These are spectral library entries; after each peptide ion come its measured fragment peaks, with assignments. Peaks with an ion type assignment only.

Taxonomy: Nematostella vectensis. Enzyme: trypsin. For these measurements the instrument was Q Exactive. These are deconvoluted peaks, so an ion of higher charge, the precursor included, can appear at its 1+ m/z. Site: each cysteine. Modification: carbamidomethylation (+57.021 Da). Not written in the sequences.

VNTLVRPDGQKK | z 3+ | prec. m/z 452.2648
101.072 ... 0.043 "imm. Q"
129.102 ... 1.000 "y1-H2O"
130.086 ... 0.243 "y1-NH3"
147.113 ... 0.301 "y1"
186.124 ... 0.302 "a2"
187.144 ... 0.107 "internal-TL-CO"
197.092 ... 0.128 "b2-NH3"
197.129 ... 0.043 "internal-TL-H2O"
214.118 ... 0.301 "b2"
215.138 ... 0.029 "internal-TL"
216.097 ... 0.041 "internal-NT"
275.207 ... 0.039 "y2"
297.154 ... 0.084 "b3-H2O"
315.168 ... 0.048 "b3"
398.169 ... 0.024 "internal-PDGQ"
414.736 ... 0.044 "y7++"
460.288 ... 0.044 "y4"
562.338 ... 0.051 "y10-H2O++"
619.355 ... 0.266 "y11-H2O++"
672.370 ... 0.034 "y6"
927.537 ... 0.442 "y8"
1040.620 ... 0.332 "y9"
1141.667 ... 0.984 "y10"
1238.690 ... 0.654 "y11-NH3"
1255.713 ... 0.804 "y11"
Certainty: firm

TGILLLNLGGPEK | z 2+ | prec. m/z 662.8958
129.102 ... 0.176 "y1-H2O"
130.086 ... 0.064 "y1-NH3"
131.081 ... 0.021 "a2"
143.118 ... 0.050 "internal-GI-CO"
147.113 ... 0.095 "y1"
159.076 ... 0.196 "b2"
171.113 ... 0.074 "internal-GI"
199.180 ... 0.195 "internal-IL-CO"
227.102 ... 0.060 "internal-PE"
227.175 ... 0.168 "internal-IL"
228.134 ... 0.053 "internal-LN"
244.167 ... 0.093 "a3"
254.150 ... 0.064 "b3-H2O"
272.160 ... 1.000 "b3"
284.198 ... 0.055 "internal-GIL"
357.248 ... 0.091 "a4"
367.233 ... 0.095 "b4-H2O"
373.209 ... 0.175 "y3"
385.244 ... 0.362 "b4"
397.282 ... 0.019 "internal-GILL"
412.220 ... 0.021 "y4-H2O"
430.229 ... 0.258 "y4"
470.330 ... 0.092 "a5"
480.318 ... 0.024 "b5-H2O"
487.250 ... 0.361 "y5"
498.328 ... 0.098 "b5"
518.309 ... 0.019 "y10-H2O++"
600.335 ... 0.230 "y6"
697.349 ... 0.043 "y7-NH3"
714.377 ... 0.562 "y7"
810.429 ... 0.020 "y8-NH3"
827.461 ... 0.993 "y8"
940.545 ... 0.932 "y9"
1053.629 ... 0.714 "y10"
Certainty: firm

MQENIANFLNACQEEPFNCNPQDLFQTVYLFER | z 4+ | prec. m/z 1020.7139
304.161 ... 0.142 "y2"
341.146 ... 0.254 "internal-PQD"
359.172 ... 0.091 "internal-PFN"
451.228 ... 0.475 "y3"
564.315 ... 0.521 "y4"
616.276 ... 0.211 "b5"
633.242 ... 0.211 "internal-PFNCN"
687.310 ... 0.098 "b6"
727.379 ... 1.000 "y5"
801.349 ... 0.095 "b7"
826.443 ... 0.447 "y6"
828.430 ... 0.248 "y13++"
927.489 ... 0.871 "y7"
948.424 ... 0.105 "b8"
1044.467 ... 0.087 "b9-NH3"
1055.552 ... 0.890 "y8"
1061.503 ... 0.220 "b9"
1087.512 ... 0.086 "y17-NH3++"
1144.527 ... 0.175 "y18++"
1145.039 ... 0.284 "y18++ M+1"
1202.612 ... 0.806 "y9"
1246.598 ... 0.106 "b11"
1315.687 ... 0.129 "y10"
1430.728 ... 0.313 "y11"
1655.820 ... 0.124 "y13"
Certainty: firm

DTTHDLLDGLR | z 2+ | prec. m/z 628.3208
110.072 ... 0.392 "imm. H"
158.092 ... 0.041 "y1-NH3"
175.119 ... 0.181 "y1"
189.086 ... 0.046 "a2"
199.072 ... 0.066 "b2-H2O"
217.082 ... 0.044 "b2"
288.203 ... 0.093 "y2"
300.118 ... 0.051 "b3-H2O"
345.224 ... 0.333 "y3"
354.141 ... 0.035 "internal-THD"
427.192 ... 0.040 "a4"
455.188 ... 0.067 "b4"
460.251 ... 0.087 "y4"
570.211 ... 0.096 "b5"
570.805 ... 0.062 "y10++"
573.334 ... 0.103 "y5"
683.298 ... 0.047 "b6"
686.421 ... 0.163 "y6"
801.447 ... 0.385 "y7"
938.506 ... 0.688 "y8"
1021.542 ... 0.050 "y9-H2O"
1039.553 ... 0.260 "y9"
1255.626 ... 1.000 "precursor"
Certainty: good

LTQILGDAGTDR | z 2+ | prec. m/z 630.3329
101.071 ... 0.438 "imm. Q"
129.066 ... 0.061 "internal-AG"
171.113 ... 0.028 "internal-LG"
175.119 ... 0.203 "y1"
187.144 ... 0.116 "a2"
197.128 ... 0.205 "b2-H2O"
199.181 ... 0.028 "internal-IL-CO"
212.103 ... 0.031 "internal-TQ-H2O"
214.155 ... 0.142 "internal-QI-CO"
215.139 ... 0.108 "b2"
227.175 ... 0.050 "internal-IL"
230.113 ... 0.170 "internal-TQ"
242.150 ... 0.094 "internal-QI"
286.140 ... 0.029 "internal-LGD"
325.187 ... 0.445 "b3-H2O"
343.198 ... 0.439 "b3"
355.232 ... 0.015 "internal-QIL"
428.285 ... 0.077 "a4"
438.271 ... 0.045 "b4-H2O"
448.214 ... 0.112 "y4"
456.281 ... 0.206 "b4"
519.251 ... 0.441 "y5"
541.369 ... 0.018 "a5"
551.358 ... 0.014 "b5-H2O"
569.366 ... 0.016 "b5"
634.279 ... 0.107 "y6"
691.299 ... 1.000 "y7"
804.383 ... 0.956 "y8"
917.466 ... 0.456 "y9"
1027.516 ... 0.329 "y10-H2O"
1028.494 ... 0.039 "y10-NH3"
Certainty: firm